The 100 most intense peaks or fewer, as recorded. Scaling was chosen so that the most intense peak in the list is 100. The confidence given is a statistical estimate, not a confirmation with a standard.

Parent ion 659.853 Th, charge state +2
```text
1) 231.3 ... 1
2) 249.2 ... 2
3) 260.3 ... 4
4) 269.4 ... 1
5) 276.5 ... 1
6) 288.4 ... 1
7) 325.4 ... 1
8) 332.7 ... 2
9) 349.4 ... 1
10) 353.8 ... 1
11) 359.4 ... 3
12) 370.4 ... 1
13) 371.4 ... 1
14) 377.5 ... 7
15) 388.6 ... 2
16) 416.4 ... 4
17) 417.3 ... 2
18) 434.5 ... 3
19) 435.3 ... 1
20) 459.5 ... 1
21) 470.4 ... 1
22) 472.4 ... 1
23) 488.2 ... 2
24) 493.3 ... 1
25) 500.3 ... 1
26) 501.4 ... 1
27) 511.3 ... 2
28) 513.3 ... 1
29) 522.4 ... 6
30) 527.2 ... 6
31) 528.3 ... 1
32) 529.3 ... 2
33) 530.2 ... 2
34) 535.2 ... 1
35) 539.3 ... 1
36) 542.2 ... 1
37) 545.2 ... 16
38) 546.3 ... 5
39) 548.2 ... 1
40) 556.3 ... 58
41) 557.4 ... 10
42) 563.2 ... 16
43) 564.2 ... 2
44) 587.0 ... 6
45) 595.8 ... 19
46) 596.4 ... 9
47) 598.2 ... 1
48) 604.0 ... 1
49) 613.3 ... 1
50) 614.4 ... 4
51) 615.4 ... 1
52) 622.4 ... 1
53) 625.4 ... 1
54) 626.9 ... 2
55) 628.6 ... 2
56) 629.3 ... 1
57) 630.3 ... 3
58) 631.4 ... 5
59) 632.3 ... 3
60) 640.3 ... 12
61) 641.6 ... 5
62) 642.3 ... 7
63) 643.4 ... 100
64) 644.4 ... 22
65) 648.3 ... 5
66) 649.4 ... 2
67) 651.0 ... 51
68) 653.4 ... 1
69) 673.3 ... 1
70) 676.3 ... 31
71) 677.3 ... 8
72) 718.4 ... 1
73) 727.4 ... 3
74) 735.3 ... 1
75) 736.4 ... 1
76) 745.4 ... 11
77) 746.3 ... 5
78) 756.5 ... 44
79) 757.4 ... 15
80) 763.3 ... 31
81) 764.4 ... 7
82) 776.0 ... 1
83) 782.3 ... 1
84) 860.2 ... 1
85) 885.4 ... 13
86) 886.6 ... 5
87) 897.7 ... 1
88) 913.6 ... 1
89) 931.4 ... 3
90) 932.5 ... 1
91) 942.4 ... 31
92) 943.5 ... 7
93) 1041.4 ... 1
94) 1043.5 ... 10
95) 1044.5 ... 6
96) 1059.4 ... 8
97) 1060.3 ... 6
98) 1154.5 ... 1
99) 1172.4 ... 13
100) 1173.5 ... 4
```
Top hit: GAFTGEISPAQIK
Assignment confidence: very strong
Mods: none | Elemental formula: C59H95N15O19 | Calculated monoisotopic mass: 1317.6929 Da | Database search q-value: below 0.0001 | Taxon: Bemisia tabaci | Measured neutral mass: 1317.691 Da
Interpreted peaks: 260.3 is y2, 522.4 is y10++, 545.2 is b6-H2O, 546.3 is b6-H2O isotope, 556.3 is y5, 557.4 is y5 isotope, 563.2 is b6, 564.2 is b6 isotope, 595.8 is y11++, 631.4 is y12++, 643.4 is y6, 644.4 is y6 isotope, 648.3 is a7, 651.0 is precursor-H2O++, 676.3 is b7, 677.3 is b7 isotope, 745.4 is b8-H2O, 746.3 is b8-H2O isotope, 756.5 is y7, 757.4 is y7 isotope, 763.3 is b8, 764.4 is b8 isotope, 885.4 is y8, 886.6 is y8 isotope, 931.4 is b10, 932.5 is b10 isotope, 942.4 is y9, 943.5 is y9 isotope, 1043.5 is y10, 1044.5 is y10 isotope, 1059.4 is b11, 1060.3 is b11 isotope, 1172.4 is b12

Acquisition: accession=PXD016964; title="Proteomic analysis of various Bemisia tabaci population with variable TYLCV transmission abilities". Organism: Bemisia tabaci. Experimental condition: material: whole adult insects; medium: cotton seedlings. The digest was prepared with trypsin. Tandem mass spectra were obtained on LTQ Orbitrap Velos. Expect fragment mass errors of up to 0.5 m/z.